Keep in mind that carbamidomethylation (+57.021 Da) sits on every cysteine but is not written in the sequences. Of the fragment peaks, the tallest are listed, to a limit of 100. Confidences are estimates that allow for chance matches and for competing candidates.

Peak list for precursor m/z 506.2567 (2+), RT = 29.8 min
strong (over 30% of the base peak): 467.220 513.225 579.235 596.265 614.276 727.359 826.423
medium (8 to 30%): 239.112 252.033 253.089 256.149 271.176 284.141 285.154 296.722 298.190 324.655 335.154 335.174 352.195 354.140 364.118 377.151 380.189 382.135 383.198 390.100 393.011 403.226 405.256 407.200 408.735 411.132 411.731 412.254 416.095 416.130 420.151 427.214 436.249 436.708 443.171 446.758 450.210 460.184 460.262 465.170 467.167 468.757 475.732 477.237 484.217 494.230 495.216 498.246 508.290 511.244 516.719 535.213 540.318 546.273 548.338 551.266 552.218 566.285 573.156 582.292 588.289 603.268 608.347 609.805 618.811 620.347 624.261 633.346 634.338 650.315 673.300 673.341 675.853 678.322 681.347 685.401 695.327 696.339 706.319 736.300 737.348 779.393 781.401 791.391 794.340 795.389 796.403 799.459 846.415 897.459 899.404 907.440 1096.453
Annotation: 513.225 (y(4)); 614.276 (y(5) +T); 727.359 (y(6) +L); 826.423 (y(7) +V); 897.459 (y(8) +A); 285.154 (b(3) +NAV); 495.216 (y(4)-H2O); 596.265 (y(5)-H2O); 352.195 (internal LTH); 354.140 (internal THD); 382.135 (internal HDE); 467.220 (internal LTHD)
Suggested sequence: NAVLTHDEL
Est. probability: 99%
Modified residues: none
Molecular formula: C43H70N12O16
Calculated monoisotopic mass: 1010.5033 Da
Error: -4.4 ppm
Bonds covered: 5 of 8
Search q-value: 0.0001
Source protein: UDP-glucose ceramide glucosyltransferase-like 1 (UGGT2, A0AAA9RVW3)
Location: 1509-1517
Residues the ladder does not order: H6-L9

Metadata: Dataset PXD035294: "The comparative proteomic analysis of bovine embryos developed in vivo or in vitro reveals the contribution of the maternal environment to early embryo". The analysed material came from Bos taurus. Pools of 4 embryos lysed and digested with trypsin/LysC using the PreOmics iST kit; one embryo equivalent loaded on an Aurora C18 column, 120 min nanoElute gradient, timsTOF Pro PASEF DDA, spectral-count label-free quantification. Protease used: trypsin. Instrument of acquisition: timsTOF.